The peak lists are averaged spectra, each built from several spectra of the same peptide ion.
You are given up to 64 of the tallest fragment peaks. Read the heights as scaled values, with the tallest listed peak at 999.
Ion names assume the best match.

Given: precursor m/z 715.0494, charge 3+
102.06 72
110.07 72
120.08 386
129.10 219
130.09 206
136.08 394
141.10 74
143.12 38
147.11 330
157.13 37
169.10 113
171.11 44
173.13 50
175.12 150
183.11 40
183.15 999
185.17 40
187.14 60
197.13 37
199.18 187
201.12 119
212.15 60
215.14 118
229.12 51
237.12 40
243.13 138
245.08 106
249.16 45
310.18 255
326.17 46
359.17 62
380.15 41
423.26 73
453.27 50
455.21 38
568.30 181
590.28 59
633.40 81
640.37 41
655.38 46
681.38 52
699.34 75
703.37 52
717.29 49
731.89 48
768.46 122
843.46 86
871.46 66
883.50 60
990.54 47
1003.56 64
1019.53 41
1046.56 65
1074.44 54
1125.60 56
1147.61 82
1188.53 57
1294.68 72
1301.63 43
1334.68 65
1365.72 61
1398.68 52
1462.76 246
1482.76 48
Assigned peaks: y1 = 147.11; y2 = 310.18; y3 = 423.26; y5 = 633.40; y7 = 883.50; y8 = 1046.56; y9 = 1147.61; y10 = 1294.68; y11 = 1365.72; y12 = 1462.76; y12(2+) = 731.89; b4 = 453.27; b5 = 568.30; b6 = 681.38; y1-18 = 129.10; y1-17 = 130.09; a2 = 183.15; internal-PA-28 = 141.10; internal-PA = 169.10; internal-DI-28 = 201.12; internal-IE-28 = 215.14; internal-DI = 229.12; internal-IE = 243.13; internal-ED = 245.08; internal-DIP = 326.17; internal-EDIP = 455.21; internal-PAFTYD[+21.9819] = 717.29; imm(E) = 102.06; imm(F) = 120.08; imm(Y) = 136.08
Matches:
* PLIEDIPAFTYDLPLLYK with a sodium ion in place of a proton (+21.982 Da) (unlocalised) (99%)
From protein: Uncharacterized protein YfdI (yfdI, P76507)

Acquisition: The sample comes from Escherichia coli. Spectra were acquired by HCD fragmentation.